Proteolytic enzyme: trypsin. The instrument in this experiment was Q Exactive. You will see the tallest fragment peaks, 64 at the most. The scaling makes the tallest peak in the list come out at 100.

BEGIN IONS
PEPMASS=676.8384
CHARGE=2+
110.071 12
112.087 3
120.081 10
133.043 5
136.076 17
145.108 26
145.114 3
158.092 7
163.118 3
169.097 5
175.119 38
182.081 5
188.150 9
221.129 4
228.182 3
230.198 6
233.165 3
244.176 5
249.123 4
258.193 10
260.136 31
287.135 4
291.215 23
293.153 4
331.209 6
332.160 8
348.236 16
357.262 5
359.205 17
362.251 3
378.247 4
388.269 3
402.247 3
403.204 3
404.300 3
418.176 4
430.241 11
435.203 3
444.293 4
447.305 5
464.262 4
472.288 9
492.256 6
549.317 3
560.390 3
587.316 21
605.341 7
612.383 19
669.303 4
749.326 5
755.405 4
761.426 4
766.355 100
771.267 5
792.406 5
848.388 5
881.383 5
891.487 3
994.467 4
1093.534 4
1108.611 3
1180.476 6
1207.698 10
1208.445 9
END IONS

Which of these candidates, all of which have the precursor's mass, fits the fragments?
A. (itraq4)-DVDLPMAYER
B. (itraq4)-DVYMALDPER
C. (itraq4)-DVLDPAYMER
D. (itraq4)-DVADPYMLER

Candidate C, (itraq4)-DVLDPAYMER. Matched ions (b and y): 8 for A, 5 for B, 12 for C and 6 for D.

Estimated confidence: 99%
Explained peaks: 175.119 y1, 435.203 y3, 669.303 y5, 766.355 y6, 881.383 y7, 994.467 y8, 1093.534 y9, 260.136 b1, 359.205 b2, 472.288 b3, 587.316 b4, 755.405 b6, 158.092 y1-NH3, 287.135 y2-NH3, 418.176 y3-NH3, 749.326 y6-NH3, 331.209 a2, 444.293 a3, 169.097 int PA, 332.160 int PAY, 112.087 immonium R-NH3, 136.076 immonium Y, 145.108 tag ion